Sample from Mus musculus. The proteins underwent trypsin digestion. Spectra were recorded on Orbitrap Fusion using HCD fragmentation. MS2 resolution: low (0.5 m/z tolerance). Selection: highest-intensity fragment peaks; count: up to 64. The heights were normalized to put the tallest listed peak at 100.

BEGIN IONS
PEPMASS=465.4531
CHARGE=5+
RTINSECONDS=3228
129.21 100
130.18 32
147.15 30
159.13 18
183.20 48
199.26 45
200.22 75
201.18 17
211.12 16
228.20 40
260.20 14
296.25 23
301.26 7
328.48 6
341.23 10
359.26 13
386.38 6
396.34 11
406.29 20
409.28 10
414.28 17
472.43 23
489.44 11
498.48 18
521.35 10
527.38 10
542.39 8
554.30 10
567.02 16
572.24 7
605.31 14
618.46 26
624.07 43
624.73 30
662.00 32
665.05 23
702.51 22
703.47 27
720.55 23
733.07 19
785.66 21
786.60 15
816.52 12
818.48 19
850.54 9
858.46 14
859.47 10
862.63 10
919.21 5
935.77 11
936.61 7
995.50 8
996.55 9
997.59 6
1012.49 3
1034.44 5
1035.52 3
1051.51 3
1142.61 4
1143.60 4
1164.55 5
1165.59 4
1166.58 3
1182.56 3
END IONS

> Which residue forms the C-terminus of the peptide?
K, lysine.

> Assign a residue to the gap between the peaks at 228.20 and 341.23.
The two peaks differ by 113.03; this matches leucine or isoleucine (L/I), residue mass 113.08.

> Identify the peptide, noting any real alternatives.
#1 LNLIGDKLQWFHSHLDMKK - 99%

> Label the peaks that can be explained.
m/z 129.21: y1-H2O
m/z 147.15: y1
m/z 159.13: imm. W
m/z 200.22: a2
m/z 211.12: b2-NH3
m/z 228.20: b2
m/z 341.23: b3
m/z 386.38: y6++
m/z 406.29: y3
m/z 498.48: b9++ or y8++
m/z 521.35: y4
m/z 567.02: y13+++
m/z 572.24: y9++
m/z 605.31: y14+++
m/z 624.07: y15+++
m/z 662.00: y16+++
m/z 665.05: y10++ or b11++
m/z 785.66: y12++
m/z 850.54: b8-NH3
m/z 858.46: y7
m/z 859.47: y7 13C
m/z 935.77: y15++
m/z 995.50: y8
m/z 1142.61: y9
m/z 1143.60: y9 13C

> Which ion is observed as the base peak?
At m/z 129.21 the ion is y1-H2O, which denotes the last residue (K), charge 1+ after loss of water.

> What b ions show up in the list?
b2 and b3.